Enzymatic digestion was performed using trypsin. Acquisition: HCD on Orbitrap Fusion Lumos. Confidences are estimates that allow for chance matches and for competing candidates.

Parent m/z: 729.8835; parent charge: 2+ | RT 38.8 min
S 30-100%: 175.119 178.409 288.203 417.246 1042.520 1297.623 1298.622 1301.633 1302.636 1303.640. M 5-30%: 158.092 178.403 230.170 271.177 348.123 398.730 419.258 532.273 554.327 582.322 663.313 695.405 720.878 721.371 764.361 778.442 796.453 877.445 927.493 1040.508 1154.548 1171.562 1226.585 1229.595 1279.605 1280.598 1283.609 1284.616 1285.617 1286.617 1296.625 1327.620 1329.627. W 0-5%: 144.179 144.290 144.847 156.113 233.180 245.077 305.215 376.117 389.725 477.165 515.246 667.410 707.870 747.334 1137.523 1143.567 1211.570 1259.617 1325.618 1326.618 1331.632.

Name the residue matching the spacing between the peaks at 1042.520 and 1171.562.
They sit 129.042 apart, and that matches glutamate (E) (residue mass 129.043).

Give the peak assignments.
158.092 y1-NH3 | 175.119 y1 | 245.077 int(DE) | 271.177 y2-NH3 | 288.203 y2 | 305.215 intact tag | 348.123 int(TMD) | 376.117 int(MDE) | 417.246 y3 | 419.258 b1 | 477.165 int(TMDE) | 515.246 y4-NH3 | 532.273 y4 | 554.327 a2 | 582.322 b2 | 663.313 y5 | 667.410 a3 | 695.405 b3 | 720.878 precursor-H2O 2+ | 721.371 precursor-NH3 2+ | 747.334 y6-NH3 | 764.361 y6 | 778.442 b4-H2O | 796.453 b4 | 877.445 y7 | 927.493 b5 | 1040.508 y8 | 1042.520 b6 | 1143.567 a7 | 1171.562 b7

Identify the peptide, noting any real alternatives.
[TMTpro]-NYITMDELR, 0.99

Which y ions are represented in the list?
y1, y2, y3, y4, y5, y6, y7 and y8.

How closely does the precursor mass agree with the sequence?
Theory gives m/z 729.8827; the error is then +1.1 ppm.